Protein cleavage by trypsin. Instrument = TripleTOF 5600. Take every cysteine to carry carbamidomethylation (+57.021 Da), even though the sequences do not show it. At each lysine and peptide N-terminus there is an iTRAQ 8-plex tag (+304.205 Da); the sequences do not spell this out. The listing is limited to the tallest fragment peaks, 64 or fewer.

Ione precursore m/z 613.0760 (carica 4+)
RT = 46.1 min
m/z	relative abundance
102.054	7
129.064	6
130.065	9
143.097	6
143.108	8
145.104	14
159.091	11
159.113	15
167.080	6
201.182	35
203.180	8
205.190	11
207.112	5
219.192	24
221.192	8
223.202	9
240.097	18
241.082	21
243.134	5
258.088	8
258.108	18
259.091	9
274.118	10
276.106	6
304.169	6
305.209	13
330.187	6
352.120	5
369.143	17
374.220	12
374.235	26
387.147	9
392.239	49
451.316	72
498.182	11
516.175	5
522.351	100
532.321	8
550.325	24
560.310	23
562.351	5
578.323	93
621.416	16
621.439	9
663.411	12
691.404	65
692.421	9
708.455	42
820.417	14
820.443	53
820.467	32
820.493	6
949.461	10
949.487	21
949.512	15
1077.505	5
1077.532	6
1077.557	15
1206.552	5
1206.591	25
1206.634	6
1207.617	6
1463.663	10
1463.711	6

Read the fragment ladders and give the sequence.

The precursor ion (m/z 613.0760, charge 4+) has a neutral mass of 2448.275 Da.

y series, read from the C-terminus, beginning at water plus a proton (19.018):
y1 451.316: +432.298 = K(+304.21)
y2 522.351: +71.035 = A
y3 621.416: +99.065 = V
y4 708.455: +87.039 = S
From the final y ion to the whole peptide (MH+): 1740.83 = residues left unassigned

The b series is read from the N-terminus and starts from a proton (1.007):
b1 392.239: +391.232 = S with the terminal +304.21
b2 578.323: +186.084 = W
b3 691.404: +113.081 = L/I
b4 820.443: +129.039 = E
b5 949.487: +129.044 = E
b6 1077.557: +128.070 = Q
b7 1206.591: +129.034 = E

b 1206.591 plus y 708.455 differs from the neutral mass plus two protons by 535.24 = residues left unassigned

That gives SWLEEQE[535.24]SVAK; these steps do not settle the rest. Leu and Ile weigh the same, so both are written L.

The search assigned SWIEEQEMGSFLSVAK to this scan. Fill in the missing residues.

The gap of 535.24 is MGSFL, calculated 535.246.
Calculated mass 2448.282 Da; observed 2448.275 Da.

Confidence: very strong
Identified fragments: 102.054 [immonium E]; 159.091 [immonium W]; 240.097 [EQ-H2O internal]; 241.082 [EE-H2O internal]; 243.134 [IE internal]; 258.108 [EQ internal]; 259.091 [EE internal]; 305.209 [whole tag]; 387.147 [EEQ internal]; 392.239 [b1]; 451.316 [y1]; 522.351 [y2]; 550.325 [a2]; 560.310 [b2-H2O]; 578.323 [b2]; 621.416 [y3]; 663.411 [a3]; 691.404 [b3]; 708.455 [y4]; 820.443 [b4]; 949.487 [b5]; 1077.557 [b6]; 1206.591 [b7]; 1463.663 [b10-H2O]